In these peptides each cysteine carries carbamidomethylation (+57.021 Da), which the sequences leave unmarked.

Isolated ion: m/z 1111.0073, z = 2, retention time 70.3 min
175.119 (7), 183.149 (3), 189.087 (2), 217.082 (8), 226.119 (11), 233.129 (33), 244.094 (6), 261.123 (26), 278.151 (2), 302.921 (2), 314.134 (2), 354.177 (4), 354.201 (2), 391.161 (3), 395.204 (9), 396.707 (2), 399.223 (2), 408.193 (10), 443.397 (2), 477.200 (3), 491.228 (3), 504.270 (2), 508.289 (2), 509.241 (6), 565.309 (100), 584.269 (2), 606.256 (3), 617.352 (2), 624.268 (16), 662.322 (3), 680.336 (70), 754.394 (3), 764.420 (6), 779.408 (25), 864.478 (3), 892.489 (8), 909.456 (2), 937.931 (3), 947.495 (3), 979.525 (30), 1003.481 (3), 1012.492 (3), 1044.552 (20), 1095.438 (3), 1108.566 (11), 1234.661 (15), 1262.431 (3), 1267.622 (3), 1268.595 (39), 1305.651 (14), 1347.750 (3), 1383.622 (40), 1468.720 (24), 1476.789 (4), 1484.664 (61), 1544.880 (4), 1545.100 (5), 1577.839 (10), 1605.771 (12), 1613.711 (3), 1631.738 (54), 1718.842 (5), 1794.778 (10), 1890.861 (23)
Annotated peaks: y1 +R 175.119, y3 +GY 395.204, y4 +L 508.289, y5 +G 565.309, y6 +N(deam) 680.336, y7 +V 779.408, y8 +L 892.489, y9 +S 979.525, y10 +E 1108.566, y11 +C 1268.595, y12 +D 1383.622, y13 +T 1484.664, y14 +F 1631.738, b2 +TD 217.082, b9-H2O 1095.438, a2 189.087, internal PY-CO 233.129, internal PY 261.123, internal PYF 408.193, internal PYFT 509.241, internal PYFTD 624.268
Best hit: TDIPYFTDCESLVN(deam)GLGYR
Assignment confidence: 0.99
Monoisotopic mass: 2220.0045 Da
Error: -2.0 ppm
Explained intensity: 70%
Bond coverage: 14 of 18
Order not fixed by the main ion series: T1-D2, I3-Y5, G17-Y18

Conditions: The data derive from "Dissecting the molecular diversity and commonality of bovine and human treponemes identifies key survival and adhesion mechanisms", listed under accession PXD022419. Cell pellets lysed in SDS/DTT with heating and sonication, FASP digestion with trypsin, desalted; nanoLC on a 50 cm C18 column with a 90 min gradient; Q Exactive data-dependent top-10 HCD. Experimental condition: organism: Treponema phagedenis; material: cell pellet. Digestion of the proteins employed trypsin. Acquisition instrument: Q Exactive.